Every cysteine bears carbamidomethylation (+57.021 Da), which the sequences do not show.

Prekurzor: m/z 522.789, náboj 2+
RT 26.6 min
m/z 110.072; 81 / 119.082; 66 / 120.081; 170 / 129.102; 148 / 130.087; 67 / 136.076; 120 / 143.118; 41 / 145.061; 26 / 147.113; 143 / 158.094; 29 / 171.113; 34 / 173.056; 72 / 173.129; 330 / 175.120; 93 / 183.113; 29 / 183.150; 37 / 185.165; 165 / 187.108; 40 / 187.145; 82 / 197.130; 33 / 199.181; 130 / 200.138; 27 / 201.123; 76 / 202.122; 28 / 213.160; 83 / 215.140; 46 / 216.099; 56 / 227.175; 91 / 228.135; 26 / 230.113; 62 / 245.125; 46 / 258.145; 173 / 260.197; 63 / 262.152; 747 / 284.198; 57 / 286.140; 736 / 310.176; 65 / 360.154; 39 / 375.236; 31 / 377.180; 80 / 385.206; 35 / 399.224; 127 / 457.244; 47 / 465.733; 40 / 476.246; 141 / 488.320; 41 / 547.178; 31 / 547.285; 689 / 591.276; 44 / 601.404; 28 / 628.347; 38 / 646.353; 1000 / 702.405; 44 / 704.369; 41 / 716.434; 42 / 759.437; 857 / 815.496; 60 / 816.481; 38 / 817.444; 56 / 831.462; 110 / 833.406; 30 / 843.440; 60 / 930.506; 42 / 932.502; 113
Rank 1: DGIIVAVDSR
Assignment confidence: secure, 99%
PTMs: none
Formula: C44H77N13O16
Calculated mass: 1043.5611 Da
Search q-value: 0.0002
Precursor neutral mass: 1043.563 Da
Residues the ladder does not order: D1-G2
Assigned peaks:
143.118 int GI-CO
145.061 a2
158.094 y1-NH3
171.113 int GI
173.056 b2
175.120 y1
185.165 int IV-CO
199.181 int II-CO
213.160 int IV
227.175 int II
245.125 y2-NH3
258.145 a3
262.152 y2
284.198 int GII
286.140 b3
360.154 y3-NH3
377.180 y3
385.206 int VAVD
399.224 b4
476.246 y4
547.285 y5
628.347 y6-H2O
646.353 y6
759.437 y7
Probably co-isolated: ITDDIIISR/2 at m/z 523.30, with b2 215.140, y3 375.236, y4 488.320, y5 601.404, y6 716.434, y7 831.462, y8 932.502

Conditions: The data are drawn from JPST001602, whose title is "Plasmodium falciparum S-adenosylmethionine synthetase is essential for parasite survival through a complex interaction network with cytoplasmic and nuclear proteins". Conditions of this sample: organism: Plasmodium falciparum; strain: NF54; extract: streptavidin pull-down of biotinylated proteins; method: nanoLC-MS/MS Orbitrap Exploris 480 DDA positive mode. For digestion, trypsin was used. The spectra were recorded with HCD fragmentation.